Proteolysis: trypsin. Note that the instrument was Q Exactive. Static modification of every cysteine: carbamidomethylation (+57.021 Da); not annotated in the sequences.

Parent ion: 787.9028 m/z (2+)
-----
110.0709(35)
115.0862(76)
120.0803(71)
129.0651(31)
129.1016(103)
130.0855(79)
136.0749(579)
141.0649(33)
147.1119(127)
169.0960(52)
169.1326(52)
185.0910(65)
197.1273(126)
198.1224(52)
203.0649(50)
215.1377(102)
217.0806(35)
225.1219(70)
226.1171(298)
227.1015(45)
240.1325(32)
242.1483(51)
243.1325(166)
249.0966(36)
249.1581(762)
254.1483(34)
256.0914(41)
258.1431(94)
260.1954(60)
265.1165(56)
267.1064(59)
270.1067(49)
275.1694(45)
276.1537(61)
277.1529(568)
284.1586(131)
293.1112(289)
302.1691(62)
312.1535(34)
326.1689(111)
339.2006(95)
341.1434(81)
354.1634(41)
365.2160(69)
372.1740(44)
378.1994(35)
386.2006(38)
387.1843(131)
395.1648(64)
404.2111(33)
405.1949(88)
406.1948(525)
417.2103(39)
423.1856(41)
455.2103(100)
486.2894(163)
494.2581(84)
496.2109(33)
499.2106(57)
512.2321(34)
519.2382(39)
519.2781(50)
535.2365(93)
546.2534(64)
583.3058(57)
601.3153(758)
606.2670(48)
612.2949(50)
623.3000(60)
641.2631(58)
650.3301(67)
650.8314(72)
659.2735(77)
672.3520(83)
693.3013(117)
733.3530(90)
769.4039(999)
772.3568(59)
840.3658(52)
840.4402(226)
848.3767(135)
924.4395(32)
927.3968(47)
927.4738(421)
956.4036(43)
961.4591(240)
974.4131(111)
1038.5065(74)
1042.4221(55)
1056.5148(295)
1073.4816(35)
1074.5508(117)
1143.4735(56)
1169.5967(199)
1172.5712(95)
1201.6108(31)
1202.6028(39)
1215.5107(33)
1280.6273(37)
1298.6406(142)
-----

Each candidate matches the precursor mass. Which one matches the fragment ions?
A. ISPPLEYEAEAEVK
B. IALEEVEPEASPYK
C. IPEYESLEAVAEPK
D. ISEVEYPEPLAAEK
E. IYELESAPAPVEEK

It is E, IYELESAPAPVEEK. b and y ion matches: 1 for A, 2 for B, 3 for C, 2 for D and 14 for E.

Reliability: 0.99
Labelled peaks:
mz,ion
769.4039,y7
249.1581,a2
601.3153,y5
136.0749,imm. Y
277.1529,b2
406.1948,b3
927.4738,y9
1056.5148,y10
293.1112,YE internal
840.4402,y8
1169.5967,y11
243.1325,EL internal
1298.6406,y12
387.1843,y3-H2O
147.1119,y1
197.1273,PV internal
326.1689,PVE internal
129.1016,y1-H2O
215.1377,EL-CO internal
455.2103,PVEE internal
258.1431,y2-H2O
535.2365,YELE internal
405.1949,y3
494.2581,PAPVE internal
672.3520,y6
130.0855,y1-NH3
1038.5065,y10-H2O
225.1219,EL-H2O internal
365.2160,PAPV internal
276.1537,y2
623.3000,PAPVEE internal
583.3058,y5-H2O
265.1165,YE-CO internal
169.1326,PV-CO internal
169.0960,AP internal
519.2781,b4
372.1740,ELE internal
354.1634,ELE-H2O internal
1280.6273,y12-H2O
217.0806,ES internal
378.1994,a3
240.1325,APA internal